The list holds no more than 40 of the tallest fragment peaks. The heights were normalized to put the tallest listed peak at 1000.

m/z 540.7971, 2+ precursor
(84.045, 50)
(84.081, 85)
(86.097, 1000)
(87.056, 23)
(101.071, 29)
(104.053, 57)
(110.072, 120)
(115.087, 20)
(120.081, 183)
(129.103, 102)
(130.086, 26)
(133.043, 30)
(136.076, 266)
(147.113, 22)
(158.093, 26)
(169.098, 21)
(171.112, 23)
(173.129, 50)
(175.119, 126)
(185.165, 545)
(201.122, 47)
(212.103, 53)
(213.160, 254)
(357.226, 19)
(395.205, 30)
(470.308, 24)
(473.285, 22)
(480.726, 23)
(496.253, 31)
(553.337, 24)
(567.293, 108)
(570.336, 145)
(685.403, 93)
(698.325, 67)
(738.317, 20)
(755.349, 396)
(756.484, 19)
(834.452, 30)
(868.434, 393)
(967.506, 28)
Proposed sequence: IVIGMATYGR
Estimated confidence: 0.99
Theoretical neutral mass: 1079.5798 Da | Intensity explained: 73% | Bond coverage: 8 of 9 | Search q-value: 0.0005 | Organism: Dreissena polymorpha | Precursor neutral mass: 1079.580 Da | Stretches of unproven order: Y8-G9
Fragment ions: 175.119 [y1+]; 395.205 [y3+]; 496.253 [y4+]; 567.293 [y5+]; 698.325 [y6+]; 755.349 [y7+]; 868.434 [y8+]; 967.506 [y9+]; 213.160 [b2+]; 158.093 [y1-NH3+]; 738.317 [y7-NH3+]; 185.165 [a2+]; 171.112 [internal-IG]; 86.097 [immonium L/I]; 104.053 [immonium M]; 136.076 [immonium Y]
Further peaks fit a co-eluting peptide: RSILTNVTYPNLAR (3+), giving 357.226 [b3+]; 470.308 [b4+]; 473.285 [y4+]; 570.336 [y5+]; 685.403 [b6+]; 834.452 [y7+]

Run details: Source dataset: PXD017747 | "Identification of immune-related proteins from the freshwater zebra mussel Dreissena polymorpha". The sample was obtained from Dreissena polymorpha. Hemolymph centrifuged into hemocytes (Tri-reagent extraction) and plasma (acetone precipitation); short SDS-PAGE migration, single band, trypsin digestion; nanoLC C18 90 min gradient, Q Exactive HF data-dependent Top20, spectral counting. The enzyme used for digestion was trypsin. Mass spectrometer: Q Exactive HF.